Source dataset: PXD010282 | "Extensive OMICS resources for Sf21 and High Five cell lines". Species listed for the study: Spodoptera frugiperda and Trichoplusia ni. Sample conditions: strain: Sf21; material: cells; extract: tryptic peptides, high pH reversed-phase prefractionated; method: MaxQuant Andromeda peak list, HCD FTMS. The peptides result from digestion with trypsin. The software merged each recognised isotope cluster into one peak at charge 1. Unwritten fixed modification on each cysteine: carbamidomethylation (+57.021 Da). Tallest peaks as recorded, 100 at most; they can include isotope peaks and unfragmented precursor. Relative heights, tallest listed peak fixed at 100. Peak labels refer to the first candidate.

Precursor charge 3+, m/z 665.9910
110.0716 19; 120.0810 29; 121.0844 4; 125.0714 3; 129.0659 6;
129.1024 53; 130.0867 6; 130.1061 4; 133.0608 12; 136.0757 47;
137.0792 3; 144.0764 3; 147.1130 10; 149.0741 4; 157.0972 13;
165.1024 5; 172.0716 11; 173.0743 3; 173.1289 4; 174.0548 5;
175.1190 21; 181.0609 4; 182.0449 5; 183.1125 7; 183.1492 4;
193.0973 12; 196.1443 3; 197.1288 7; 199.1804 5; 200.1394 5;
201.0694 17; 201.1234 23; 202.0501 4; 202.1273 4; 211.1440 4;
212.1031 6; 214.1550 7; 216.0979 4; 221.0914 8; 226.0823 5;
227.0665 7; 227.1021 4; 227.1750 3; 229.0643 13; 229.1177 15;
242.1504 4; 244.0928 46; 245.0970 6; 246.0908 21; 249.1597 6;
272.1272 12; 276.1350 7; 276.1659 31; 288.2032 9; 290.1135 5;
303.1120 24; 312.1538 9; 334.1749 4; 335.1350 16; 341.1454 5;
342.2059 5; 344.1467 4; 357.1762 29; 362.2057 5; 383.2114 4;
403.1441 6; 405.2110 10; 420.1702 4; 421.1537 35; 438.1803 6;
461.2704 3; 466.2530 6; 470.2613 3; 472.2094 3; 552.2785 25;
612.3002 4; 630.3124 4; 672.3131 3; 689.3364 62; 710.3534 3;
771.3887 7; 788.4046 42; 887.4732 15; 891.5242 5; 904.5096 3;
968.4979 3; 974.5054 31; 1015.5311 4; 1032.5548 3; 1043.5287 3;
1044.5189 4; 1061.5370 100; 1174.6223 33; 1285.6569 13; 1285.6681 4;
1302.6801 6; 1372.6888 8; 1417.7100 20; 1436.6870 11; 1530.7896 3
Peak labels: 175.1190 y1; 276.1659 y2; 405.2110 y3; 552.2785 y4; 689.3364 y5; 788.4046 y6; 887.4732 y7; 974.5054 y8; 1061.5370 y9; 1174.6223 y10; 1302.6801 y11; 1417.7100 y12; 1530.7896 y13; 246.0908 b2; 303.1120 b3; 672.3131 y5-NH3; 1043.5287 y9-H2O; 1044.5189 y9-NH3; 1285.6569 y11-NH3; 229.0643 b2-NH3; 144.0764 internal NG-CO; 172.0716 internal NG; 173.1289 internal IS-CO; 183.1125 internal IS-H2O; 193.0973 internal GY-CO; 201.1234 internal IS; 214.1550 internal QI-CO; 216.0979 internal DQ-CO; 221.0914 internal GY; 229.1177 internal ID; 242.1504 internal QI; 244.0928 internal DQ; 334.1749 internal GYI; 335.1350 internal NGY; 357.1762 internal IDQ; 470.2613 internal IDQI; 110.0716 immonium H; 120.0810 immonium F; 136.0757 immonium Y; 121.0844 immonium F isotope; 137.0792 immonium Y isotope; 173.0743 internal NG isotope; 202.1273 internal IS isotope; 245.0970 internal DQ isotope
Shortlist: {"MNGYIDQISSVVHFETR": "confident"}
Calculated monoisotopic mass: 1994.9520 Da
Precursor mass error: -0.4 ppm
Explained intensity: 67%
Bond coverage: 15 of 16
Observed mass: 1994.951 Da